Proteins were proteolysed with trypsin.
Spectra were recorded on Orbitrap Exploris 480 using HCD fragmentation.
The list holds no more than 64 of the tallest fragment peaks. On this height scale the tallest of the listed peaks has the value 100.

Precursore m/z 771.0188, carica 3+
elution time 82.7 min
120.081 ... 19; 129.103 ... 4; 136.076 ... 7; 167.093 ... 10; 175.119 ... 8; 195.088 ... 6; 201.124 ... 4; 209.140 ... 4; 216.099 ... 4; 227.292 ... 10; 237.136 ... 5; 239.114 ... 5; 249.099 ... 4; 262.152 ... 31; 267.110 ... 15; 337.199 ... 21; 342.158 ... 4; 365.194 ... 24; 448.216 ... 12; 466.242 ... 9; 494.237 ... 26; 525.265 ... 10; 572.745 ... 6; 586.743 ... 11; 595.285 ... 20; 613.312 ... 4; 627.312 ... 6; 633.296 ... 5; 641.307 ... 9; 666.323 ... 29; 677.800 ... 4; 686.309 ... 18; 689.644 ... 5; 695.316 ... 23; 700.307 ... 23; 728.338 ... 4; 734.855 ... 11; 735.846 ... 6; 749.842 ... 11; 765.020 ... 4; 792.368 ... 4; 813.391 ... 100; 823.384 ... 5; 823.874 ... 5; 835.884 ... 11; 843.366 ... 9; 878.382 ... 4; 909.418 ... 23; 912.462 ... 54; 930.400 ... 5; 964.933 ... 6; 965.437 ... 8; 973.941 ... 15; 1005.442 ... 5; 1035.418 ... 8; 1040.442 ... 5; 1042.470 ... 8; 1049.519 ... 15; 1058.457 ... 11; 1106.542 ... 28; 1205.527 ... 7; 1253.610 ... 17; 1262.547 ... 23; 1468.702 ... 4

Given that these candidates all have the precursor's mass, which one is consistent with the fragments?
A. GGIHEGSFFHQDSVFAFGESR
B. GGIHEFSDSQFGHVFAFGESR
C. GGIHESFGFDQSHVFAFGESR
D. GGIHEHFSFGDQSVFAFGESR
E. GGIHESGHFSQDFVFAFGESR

The answer is GGIHEFSDSQFGHVFAFGESR, option B.

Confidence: 99%
Identified fragments:
813.39 → y7
912.46 → y8
262.15 → y2
666.32 → y6
1106.54 → y10
494.24 → b5
365.19 → b4
909.42 → y16 2+
700.31 → b13 2+
1262.55 → b12
695.32 → y18 3+
337.20 → a4
595.29 → y5
120.08 → immonium F
1253.61 → y11
267.11 → int HE
1049.52 → y9
973.94 → y17 2+
448.22 → y4
835.88 → y15 2+
734.86 → y13 2+
1058.46 → b10
749.84 → b14 2+
167.09 → int GH-CO
525.27 → y9 2+
641.31 → b6
843.37 → b8
466.24 → a5
965.44 → y17-H2O 2+ 13C
1042.47 → y18 2+
175.12 → y1
1205.53 → b11
627.31 → y11 2+
195.09 → int GH
964.93 → y17-H2O 2+
930.40 → b9
237.14 → int HV
239.11 → int HE-CO
823.38 → b15 2+
1040.44 → b10-H2O
792.37 → y14 2+
209.14 → int HV-CO
216.10 → y4-NH3 2+
765.02 → precursor-H2O 3+
342.16 → int FGH
249.10 → int HE-H2O
613.31 → a6
1468.70 → y13
728.34 → b7